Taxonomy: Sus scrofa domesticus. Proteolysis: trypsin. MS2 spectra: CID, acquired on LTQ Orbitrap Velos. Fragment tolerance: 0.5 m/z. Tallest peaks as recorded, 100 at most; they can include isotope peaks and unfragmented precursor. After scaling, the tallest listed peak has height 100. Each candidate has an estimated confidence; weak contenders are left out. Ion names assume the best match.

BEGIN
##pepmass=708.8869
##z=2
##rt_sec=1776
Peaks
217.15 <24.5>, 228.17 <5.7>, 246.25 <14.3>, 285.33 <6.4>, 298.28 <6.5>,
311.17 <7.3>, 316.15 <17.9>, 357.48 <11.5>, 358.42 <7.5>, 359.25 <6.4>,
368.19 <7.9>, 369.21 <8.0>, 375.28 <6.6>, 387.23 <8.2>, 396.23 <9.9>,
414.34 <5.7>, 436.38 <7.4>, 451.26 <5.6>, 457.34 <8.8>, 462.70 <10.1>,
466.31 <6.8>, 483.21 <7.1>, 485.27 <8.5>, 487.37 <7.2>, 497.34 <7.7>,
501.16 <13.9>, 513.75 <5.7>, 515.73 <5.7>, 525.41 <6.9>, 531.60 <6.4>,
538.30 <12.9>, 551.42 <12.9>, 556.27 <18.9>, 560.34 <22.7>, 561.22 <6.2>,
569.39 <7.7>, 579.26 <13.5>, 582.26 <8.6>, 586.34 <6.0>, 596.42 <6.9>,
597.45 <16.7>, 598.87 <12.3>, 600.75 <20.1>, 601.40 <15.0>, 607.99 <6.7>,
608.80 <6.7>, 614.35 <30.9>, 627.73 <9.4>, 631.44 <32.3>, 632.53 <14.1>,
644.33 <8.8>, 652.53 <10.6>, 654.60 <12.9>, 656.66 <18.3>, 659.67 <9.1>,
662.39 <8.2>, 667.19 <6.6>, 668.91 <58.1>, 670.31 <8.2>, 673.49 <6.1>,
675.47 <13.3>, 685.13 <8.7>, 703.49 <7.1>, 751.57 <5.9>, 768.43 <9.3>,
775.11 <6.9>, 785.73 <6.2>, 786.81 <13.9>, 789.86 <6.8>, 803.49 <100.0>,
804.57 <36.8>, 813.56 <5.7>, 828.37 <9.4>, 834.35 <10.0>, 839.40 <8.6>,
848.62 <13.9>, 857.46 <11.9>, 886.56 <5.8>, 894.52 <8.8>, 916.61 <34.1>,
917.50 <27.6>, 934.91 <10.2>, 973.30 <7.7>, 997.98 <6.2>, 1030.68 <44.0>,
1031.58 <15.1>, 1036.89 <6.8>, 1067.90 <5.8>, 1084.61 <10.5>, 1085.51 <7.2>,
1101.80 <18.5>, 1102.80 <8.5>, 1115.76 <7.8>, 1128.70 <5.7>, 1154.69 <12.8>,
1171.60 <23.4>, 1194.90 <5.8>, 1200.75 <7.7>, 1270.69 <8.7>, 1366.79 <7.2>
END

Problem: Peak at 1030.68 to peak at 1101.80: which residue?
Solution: Gap 71.12: alanine (A), residue mass 71.04.

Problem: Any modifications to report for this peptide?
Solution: No, there is none to report.

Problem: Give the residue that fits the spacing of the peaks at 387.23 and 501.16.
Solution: Observed difference: 113.93. Matching residue: asparagine (N). Residue mass: 114.04.

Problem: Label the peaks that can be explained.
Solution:
246.25 y2
375.28 y3
560.34 y5
631.44 y6
803.49 y8
916.61 y9
1030.68 y10
1101.80 y11
551.42 y11++
1200.75 y12
217.15 b2
316.15 b3
387.23 b4
501.16 b5
614.35 b6
857.46 b9
1171.60 b12
1270.69 b13
228.17 y2-H2O
1084.61 y11-NH3
298.28 b3-H2O
369.21 b4-H2O
483.21 b5-H2O
596.42 b6-H2O
768.43 b8-H2O
839.40 b9-H2O
1154.69 b12-NH3
586.34 a6
886.56 a10
561.22 y5 isotope
632.53 y6 isotope
804.57 y8 isotope
1031.58 y10 isotope
1085.51 y11-NH3 isotope
1102.80 y11 isotope

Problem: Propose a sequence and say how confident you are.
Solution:
1. SEVANLTAAGKEVK (confidence 0.99)